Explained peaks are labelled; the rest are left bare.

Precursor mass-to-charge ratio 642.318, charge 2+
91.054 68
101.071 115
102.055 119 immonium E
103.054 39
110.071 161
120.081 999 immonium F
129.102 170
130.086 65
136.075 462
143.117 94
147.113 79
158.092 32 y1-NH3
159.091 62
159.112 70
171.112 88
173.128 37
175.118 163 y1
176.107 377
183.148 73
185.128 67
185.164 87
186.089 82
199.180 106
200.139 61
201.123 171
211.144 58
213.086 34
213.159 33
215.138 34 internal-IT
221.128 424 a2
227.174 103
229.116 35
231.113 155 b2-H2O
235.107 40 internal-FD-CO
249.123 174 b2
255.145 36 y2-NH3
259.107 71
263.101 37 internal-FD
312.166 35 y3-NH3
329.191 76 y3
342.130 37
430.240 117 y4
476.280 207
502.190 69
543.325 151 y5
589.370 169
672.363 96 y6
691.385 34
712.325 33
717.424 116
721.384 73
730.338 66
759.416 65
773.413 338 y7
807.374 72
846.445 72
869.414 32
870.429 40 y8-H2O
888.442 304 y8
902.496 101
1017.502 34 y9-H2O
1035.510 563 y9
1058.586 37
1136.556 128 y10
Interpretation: FTFDTEITGPR
Assignment confidence: 99%
Next best: n/a
Explained intensity: 50%
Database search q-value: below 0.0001
From protein: P-type Cu(+) transporter (MEDL_5641, A0A8S3Q6R1)
Protein positions: 596-606
Organism: Mytilus edulis
Measured neutral mass: 1282.621 Da

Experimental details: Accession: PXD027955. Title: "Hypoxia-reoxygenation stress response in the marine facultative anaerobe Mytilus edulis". The sample derives from Mytilus edulis. Conditions of this sample: material: digestive gland mitochondria; extract: phosphoprotein enrichment; treatment: hypoxia-reoxygenation (10 min anoxia, 15 min reoxygenation). Protein cleavage by trypsin. The instrument in this experiment was Q Exactive.